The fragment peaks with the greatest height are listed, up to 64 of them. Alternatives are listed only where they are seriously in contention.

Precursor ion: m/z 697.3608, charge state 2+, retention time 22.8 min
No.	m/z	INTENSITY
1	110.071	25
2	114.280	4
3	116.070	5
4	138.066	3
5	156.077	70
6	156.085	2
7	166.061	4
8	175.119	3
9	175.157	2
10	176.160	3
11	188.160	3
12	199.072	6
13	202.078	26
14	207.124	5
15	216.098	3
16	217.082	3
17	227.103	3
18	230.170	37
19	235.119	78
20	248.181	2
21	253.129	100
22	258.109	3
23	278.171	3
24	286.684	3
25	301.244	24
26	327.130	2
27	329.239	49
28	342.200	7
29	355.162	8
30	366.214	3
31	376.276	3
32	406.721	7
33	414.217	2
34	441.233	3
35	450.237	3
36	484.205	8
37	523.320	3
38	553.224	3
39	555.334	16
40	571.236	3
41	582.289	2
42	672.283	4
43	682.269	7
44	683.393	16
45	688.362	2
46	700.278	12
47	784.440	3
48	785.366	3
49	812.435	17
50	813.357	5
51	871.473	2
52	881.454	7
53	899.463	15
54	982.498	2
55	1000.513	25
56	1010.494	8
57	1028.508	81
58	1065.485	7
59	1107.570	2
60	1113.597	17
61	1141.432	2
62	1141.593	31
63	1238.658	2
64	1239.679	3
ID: [TMT6plex]-VPEQESELPH
ID confidence: high
PTMs: a TMT 6/10/11-plex tag on the N-terminus
Formula: C58[13C]4H97N14[15N]O21
Monoisotopic mass: 1392.7088 Da
Cleavages seen: 8 of 9
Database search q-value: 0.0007
Observed mass: 1392.707 Da
Cleavage: one end was not made by the enzyme
Ion assignments:
156.08 y1
253.13 y2
366.21 y3
582.29 y5
1065.49 y9
329.24 b1
555.33 b3
683.39 b4
812.44 b5
899.46 b6
1028.51 b7
1141.59 b8
1238.66 b9
138.07 y1-H2O
235.12 y2-H2O
881.45 b6-H2O
1010.49 b7-H2O
301.24 a1
784.44 a5
871.47 a6
1000.51 a7
1113.60 a8
688.36 precursor-H2O^2
199.07 internal ES-H2O
217.08 internal ES
227.10 internal PE
258.11 internal EQ
355.16 internal PEQ
484.21 internal PEQE
571.24 internal PEQES
700.28 internal PEQESE
110.07 H immonium
230.17 tag ion

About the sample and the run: The sample was sourced from Chryseobacterium sp. P567. Recorded for this sample: strain: WX1; material: cells; time: 24 h; medium: doxycycline degradation medium. The enzyme used for digestion was trypsin. Instrument: Orbitrap Exploris 480; fragmentation: HCD.